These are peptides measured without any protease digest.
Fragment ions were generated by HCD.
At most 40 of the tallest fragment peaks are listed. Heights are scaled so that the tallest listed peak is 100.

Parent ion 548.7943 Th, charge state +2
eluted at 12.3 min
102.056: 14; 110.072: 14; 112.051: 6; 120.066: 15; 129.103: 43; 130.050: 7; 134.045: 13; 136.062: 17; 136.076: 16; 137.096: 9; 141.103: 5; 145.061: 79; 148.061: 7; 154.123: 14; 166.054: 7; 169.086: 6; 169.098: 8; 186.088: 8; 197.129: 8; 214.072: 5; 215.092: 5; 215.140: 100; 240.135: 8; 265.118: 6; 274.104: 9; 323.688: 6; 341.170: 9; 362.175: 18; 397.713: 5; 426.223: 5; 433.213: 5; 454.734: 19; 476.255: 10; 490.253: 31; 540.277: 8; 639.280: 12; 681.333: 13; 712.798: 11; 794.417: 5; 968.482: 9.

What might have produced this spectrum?
KEQASHLGGAV
Probability: 0.99

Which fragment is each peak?
102.056 E immonium; 110.072 H immonium; 186.088 int GGA; 240.135 b2-H2O; 341.170 b6^2+; 397.713 b7^2+; 426.223 b8^2+; 454.734 b9^2+; 490.253 b10^2+; 540.277 parent-NH3^2+; 681.333 b6; 794.417 b7; 968.482 y10